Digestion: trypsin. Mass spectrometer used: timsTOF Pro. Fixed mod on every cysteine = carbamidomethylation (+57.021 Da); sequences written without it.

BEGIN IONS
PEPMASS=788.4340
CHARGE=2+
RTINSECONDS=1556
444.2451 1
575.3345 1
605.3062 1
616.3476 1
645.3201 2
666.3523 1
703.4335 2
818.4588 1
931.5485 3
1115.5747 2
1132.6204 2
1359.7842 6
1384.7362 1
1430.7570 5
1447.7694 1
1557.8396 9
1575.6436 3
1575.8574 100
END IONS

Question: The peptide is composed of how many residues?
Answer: Its length is 14 residues.

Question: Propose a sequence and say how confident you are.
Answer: {"TDKVNSIDKDLTVK": 0.99}

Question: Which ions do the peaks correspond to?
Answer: b4 444.2451 | y5 575.3345 | y11^2+ 616.3476 | b6 645.3201 | y6 703.4335 | y7 818.4588 | y8 931.5485 | y10 1132.6204 | y12 1359.7842 | parent 1575.8574

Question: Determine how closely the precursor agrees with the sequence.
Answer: Theoretical m/z 788.4331; mass error +1.2 ppm.

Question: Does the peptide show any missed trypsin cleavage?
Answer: 2 altogether: after K3 and K9.